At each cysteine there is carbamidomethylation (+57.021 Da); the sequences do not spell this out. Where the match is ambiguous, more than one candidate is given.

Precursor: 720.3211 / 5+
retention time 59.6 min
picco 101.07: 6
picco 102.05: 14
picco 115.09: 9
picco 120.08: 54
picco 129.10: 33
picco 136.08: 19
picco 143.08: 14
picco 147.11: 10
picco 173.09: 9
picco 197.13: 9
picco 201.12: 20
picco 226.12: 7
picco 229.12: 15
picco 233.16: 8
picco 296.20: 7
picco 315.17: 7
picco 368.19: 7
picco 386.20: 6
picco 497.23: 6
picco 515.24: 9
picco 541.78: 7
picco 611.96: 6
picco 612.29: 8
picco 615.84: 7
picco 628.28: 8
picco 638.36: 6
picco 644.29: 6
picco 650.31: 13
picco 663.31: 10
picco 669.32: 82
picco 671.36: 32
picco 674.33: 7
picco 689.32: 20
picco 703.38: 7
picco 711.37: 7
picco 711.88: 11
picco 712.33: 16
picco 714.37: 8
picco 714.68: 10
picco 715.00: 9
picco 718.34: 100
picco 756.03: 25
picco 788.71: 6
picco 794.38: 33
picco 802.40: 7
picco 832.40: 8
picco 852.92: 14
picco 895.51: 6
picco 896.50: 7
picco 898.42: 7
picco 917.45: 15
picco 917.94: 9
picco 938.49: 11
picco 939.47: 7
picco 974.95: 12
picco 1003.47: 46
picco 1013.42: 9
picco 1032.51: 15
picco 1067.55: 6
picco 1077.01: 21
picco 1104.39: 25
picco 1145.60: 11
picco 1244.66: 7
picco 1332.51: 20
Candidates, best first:
#1 AAATAEEDDDDLDLFGDETEEDKKAAEEREAAK (prob. 0.99)
Modifications: none; Formula: C147H229N39O66; Calculated mass: 3596.5762 Da; Precursor mass error: -2.0 ppm; Neutral mass: 3596.569 Da
Fragment assignments: imm(E) 102.05, a_2 115.09, imm(F) 120.08, y_1-18 129.10, b_2 143.08, y_1 147.11, int AT 173.09, y_2-17 201.12, int DL 229.12, b_4 315.17, y_10^3 368.19, b_5 386.20, b_6-18 497.23, b_6 515.24, y_16^3 611.96, y_16^3+i 612.29, y_11^2 615.84, b_7 644.29, y_17^3 650.31, y_18^3 669.32, y_6 703.38, y_19^3 718.34, y_20^3 756.03, y_21^3 794.38, y_14^2 802.40, y_7 832.40, y_15^2 852.92, y_16^2 917.45, y_17^2 974.95, y_18^2 1003.47, y_19^2 1077.01, b_11 1104.39, b_13 1332.51

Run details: Peptides were generated by digestion with trypsin. Spectra from Orbitrap Exploris 480, fragmentation method HCD.